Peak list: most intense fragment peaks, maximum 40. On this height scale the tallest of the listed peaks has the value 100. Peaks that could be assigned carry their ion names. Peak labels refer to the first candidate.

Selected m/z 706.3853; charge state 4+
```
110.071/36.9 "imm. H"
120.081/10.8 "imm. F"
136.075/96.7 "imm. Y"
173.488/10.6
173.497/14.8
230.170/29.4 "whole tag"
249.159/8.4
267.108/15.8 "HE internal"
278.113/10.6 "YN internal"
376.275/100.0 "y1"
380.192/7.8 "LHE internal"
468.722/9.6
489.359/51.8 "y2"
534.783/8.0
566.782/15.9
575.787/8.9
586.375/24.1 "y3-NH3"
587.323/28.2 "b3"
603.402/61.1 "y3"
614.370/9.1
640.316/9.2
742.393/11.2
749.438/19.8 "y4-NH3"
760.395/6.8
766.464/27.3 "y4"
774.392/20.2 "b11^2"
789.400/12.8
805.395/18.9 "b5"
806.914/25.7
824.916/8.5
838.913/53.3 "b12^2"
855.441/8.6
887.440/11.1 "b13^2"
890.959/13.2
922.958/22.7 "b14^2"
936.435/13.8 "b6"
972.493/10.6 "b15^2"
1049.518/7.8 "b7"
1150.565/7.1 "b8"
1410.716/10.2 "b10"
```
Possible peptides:
  [+229.1629]-IEDM[+15.9949]AMLTFLHEPAVLYNLK[+229.1629], medium
  [+229.1629]-IEDMAM[+15.9949]LTFLHEPAVLYNLK[+229.1629], very low
The site of the modification is ambiguous.
Precursor neutral mass: 2821.512 Da

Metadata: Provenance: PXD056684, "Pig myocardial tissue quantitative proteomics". Taxonomy: Sus scrofa domesticus. Conditions of this sample: strain: Large White; material: myocardial tissue. Cleavage enzyme: trypsin. Mass spectrometer: Orbitrap Fusion. Fragmentation method: HCD.